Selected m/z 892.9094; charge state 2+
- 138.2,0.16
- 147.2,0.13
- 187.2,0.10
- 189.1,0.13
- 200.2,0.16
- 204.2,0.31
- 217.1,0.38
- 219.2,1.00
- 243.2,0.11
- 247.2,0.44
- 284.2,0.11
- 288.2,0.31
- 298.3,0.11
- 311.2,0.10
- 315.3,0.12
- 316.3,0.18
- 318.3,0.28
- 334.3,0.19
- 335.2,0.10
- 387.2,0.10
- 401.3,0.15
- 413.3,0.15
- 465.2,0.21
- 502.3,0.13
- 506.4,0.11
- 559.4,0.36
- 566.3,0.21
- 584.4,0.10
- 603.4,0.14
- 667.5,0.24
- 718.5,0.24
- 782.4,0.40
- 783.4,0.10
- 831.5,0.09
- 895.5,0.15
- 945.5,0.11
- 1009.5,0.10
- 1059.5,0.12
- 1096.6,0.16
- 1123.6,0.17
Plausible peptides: {"FVSEAQNNIDTTM(ox)NGK": "99%"}
Mods: oxidation on M13
Chemical formula: C73H117N21O29S
Matched intensity: 54%
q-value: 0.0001
Protein match: Motile sperm domain-containing protein 2 (409739, A0A7M7TEZ2)
Protein positions: 238-253
Measured neutral mass: 1783.804 Da
Order taken from the database: F1-V2, E4-Q6
Interpreted peaks: y1 at 147.2 | y2 at 204.2 | y3 at 318.3 | y4 at 465.2 | y5 at 566.3 | y6 at 667.5 | y7 at 782.4 | y8 at 895.5 | y9 at 1009.5 | y10 at 1123.6 | b2 at 247.2 | b3 at 334.3 | y2-NH3 at 187.2 | b3-H2O at 316.3 | a2 at 219.2 | a5 at 506.4 | y7 isotope at 783.4

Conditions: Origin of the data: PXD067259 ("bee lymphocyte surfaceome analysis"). Sample source (organism): Apis mellifera. Sample conditions: material: hemocytes; extract: cell-surface tryptic shaving peptides. The peptides result from digestion with trypsin. Instrument: Orbitrap Exploris 240, HCD. Expect fragment mass errors of up to 0.5 m/z.